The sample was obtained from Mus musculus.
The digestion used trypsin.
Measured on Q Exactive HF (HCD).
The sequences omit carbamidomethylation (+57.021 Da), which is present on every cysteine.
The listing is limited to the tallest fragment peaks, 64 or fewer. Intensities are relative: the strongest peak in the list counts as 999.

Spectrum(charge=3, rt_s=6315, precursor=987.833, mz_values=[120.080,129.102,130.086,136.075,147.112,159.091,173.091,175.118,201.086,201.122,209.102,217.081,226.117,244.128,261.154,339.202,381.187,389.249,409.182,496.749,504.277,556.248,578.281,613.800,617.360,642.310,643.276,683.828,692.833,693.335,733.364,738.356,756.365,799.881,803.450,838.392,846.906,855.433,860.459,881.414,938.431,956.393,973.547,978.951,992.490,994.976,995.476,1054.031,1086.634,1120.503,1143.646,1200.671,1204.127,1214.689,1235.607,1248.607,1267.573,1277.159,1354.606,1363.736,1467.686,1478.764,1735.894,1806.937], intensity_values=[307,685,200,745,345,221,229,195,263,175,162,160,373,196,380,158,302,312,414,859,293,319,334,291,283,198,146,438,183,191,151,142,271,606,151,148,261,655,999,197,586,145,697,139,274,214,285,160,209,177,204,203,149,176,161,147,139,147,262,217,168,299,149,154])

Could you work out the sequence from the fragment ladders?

The neutral mass is 2960.477 Da for the 3+ precursor at m/z 987.833.

y series, C-terminal end first, starting from the mass of water plus a proton (19.018):
y1 147.112: +128.094 = K
y2 261.154: +114.042 = N
y3 389.249: +128.095 = K
y4 504.277: +115.028 = D
y5 617.360: +113.083 = L/I
y7 860.459: +243.099 = a gap that may be D + Q, or E + N, or G + W (this step gives no order)
y8 973.547: +113.088 = L/I
y9 1086.634: +113.087 = L/I
y10 1200.671: +114.037 = N
y11 1363.736: +163.065 = Y
y12 1478.764: +115.028 = D
y 1735.894: +257.130 = a gap that may be A + W, or E + K, or R + T (this step gives no order)
y 1806.937: +71.043 = A
From the final y ion to the full peptide (MH+): 1154.55 = an open gap

With a proton (1.007) as the starting point, the b ladder from the N-terminus reads:
b2 201.086: +200.079 = a gap that may be A + E (this step gives no order)
b4 409.182: +208.096 = a gap that may be A + H (this step gives no order)
b5 556.248: +147.066 = F
b6 643.276: +87.028 = S
b7 756.365: +113.089 = L/I
b8 855.433: +99.068 = V
b9 992.490: +137.057 = H

Across the two ladders, b 992.490 to the complement of y 1806.937: 163.06 = Y

From these steps alone: {200.079}{208.096}FSLVHYA{257.130}DYNLL{243.099}LDKNK. I and L are not distinguished.

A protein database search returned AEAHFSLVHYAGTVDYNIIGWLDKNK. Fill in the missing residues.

200.079 Da is AE, whose residues add up to 200.080.
208.096 Da is AH, whose residues add up to 208.096.
257.130 Da is GTV, whose residues add up to 257.138.
243.099 Da is GW, whose residues add up to 243.101.
Total: 2960.482 Da calculated, 2960.477 Da from the precursor.

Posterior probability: 99%
Fragment assignments: y(7) at 860.459; b(9)^2 at 496.749; imm. Y at 136.075; y(8) at 973.547; y(1)-H2O at 129.102; b(8) at 855.433; b(15)^2 at 799.881; b(17)^2 at 938.431; b(13)-H2O^2 at 683.828; b(4) at 409.182; y(2) at 261.154; y(1) at 147.112; b(10)^2 at 578.281; b(5) at 556.248; y(3) at 389.249; imm. F at 120.080; a(4) at 381.187; y(12) at 1478.764; y(4) at 504.277; b(11)^2 at 613.800; b(18)^2 iso1 at 995.476; y(5) at 617.360; b(9) at 992.490; b(7) at 756.365; b(2) at 201.086; a(2) at 173.091; imm. W at 159.091; y(11) at 1363.736; b(18)^2 at 994.976; y(9) at 1086.634; y(10) at 1200.671; y(1)-NH3 at 130.086; b(12)^2 at 642.310; b(16)^2 at 881.414; a(3) at 244.128; b(13)^2 iso1 at 693.335; b(13)^2 at 692.833; internal-SL at 201.122; internal-AH at 209.102; y(18)^2 at 1054.031; y(16) at 1806.937; b(14)-H2O^2 at 733.364; y(15) at 1735.894; y(22)^2 at 1277.159; b(6) at 643.276; b(7)-H2O at 738.356